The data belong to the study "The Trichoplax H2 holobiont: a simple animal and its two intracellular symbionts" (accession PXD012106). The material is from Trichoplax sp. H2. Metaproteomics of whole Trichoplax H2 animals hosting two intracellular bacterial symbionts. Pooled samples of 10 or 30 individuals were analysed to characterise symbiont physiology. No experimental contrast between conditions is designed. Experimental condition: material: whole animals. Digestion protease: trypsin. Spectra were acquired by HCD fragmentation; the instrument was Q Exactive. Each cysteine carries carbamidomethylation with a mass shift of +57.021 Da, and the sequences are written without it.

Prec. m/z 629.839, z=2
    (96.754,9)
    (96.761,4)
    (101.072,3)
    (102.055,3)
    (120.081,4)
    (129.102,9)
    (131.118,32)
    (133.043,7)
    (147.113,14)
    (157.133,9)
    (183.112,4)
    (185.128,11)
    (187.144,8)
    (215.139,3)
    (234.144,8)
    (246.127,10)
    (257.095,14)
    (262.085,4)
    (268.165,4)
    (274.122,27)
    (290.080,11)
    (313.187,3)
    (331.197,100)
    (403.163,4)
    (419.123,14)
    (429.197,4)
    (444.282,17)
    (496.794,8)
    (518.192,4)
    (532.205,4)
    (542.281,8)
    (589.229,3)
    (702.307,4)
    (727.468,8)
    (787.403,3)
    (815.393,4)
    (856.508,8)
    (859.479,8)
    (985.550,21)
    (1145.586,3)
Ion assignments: 147.113 y1 +K, 234.144 y2 +S, 331.197 y3 +P, 444.282 y4 +I, 727.468 y7 +VAI, 856.508 y8 +E, 985.550 y9 +E, 1145.586 y10 +C, 274.122 b2 +IC, 403.163 b3 +E, 532.205 b4 +E, 702.307 b6 +VA, 815.393 b7 +I, 129.102 y1-H2O, 313.187 y3-H2O, 246.127 a2, 787.403 a7, 157.133 int(AI-CO), 185.128 int(AI), 262.085 int(CE-CO), 290.080 int(CE), 419.123 int(CEE), 429.197 int(EEVA), 518.192 int(CEEV), 102.055 E immonium, 133.043 C(cam) immonium
Call: ICEEVAIIPSK [99%]
Molecular formula: C55H95N13O18S
Calculated monoisotopic mass: 1257.6639 Da
Bonds covered: 9 of 10
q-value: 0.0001
Source protein: Small ribosomal subunit protein eS17 (TRIADDRAFT_37356, B3RRT8)
Protein positions: 34-44
Measured neutral mass: 1257.663 Da
Order not shown by the fragments: V5-A6